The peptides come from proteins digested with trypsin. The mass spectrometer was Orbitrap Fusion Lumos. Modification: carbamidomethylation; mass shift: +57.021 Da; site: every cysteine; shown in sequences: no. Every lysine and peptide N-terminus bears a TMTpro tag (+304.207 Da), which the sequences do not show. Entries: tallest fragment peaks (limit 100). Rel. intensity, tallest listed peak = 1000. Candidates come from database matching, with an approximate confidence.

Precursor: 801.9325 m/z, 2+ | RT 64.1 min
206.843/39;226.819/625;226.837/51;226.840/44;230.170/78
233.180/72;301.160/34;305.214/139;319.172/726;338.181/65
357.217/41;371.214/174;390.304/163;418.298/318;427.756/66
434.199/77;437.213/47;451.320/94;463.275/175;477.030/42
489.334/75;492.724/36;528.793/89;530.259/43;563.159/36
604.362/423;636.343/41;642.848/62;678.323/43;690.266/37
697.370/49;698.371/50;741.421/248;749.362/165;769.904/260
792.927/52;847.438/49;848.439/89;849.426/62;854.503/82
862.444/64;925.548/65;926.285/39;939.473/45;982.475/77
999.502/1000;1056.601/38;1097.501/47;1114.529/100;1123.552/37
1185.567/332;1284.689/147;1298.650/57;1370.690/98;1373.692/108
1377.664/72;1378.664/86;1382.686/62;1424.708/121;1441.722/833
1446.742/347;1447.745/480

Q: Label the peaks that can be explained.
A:
y3-18: 301.16
tag ion: 305.21
y3: 319.17
a1: 390.30
b1: 418.30
y4: 434.20
int. ADHI: 437.21
b6^2: 463.28
b2: 489.33
b7^2: 528.79
y5-17: 530.26
b3: 604.36
b9^2: 642.85
y6: 678.32
b4: 741.42
y7: 749.36
prec-18^2: 792.93
b5: 854.50
y8: 862.44
b6: 925.55
y9-17: 982.48
y9: 999.50
y10-17: 1097.50
y10: 1114.53
y11: 1185.57
b9: 1284.69

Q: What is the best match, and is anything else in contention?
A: IADHIAMLDSGR, 99%

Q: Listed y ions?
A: y3, y4, y6, y7, y8, y9, y10 and y11.

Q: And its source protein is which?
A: ABC-type organic solvent transport system ATP-binding protein (Bd3121, Q6MIN2), residues 214 to 225.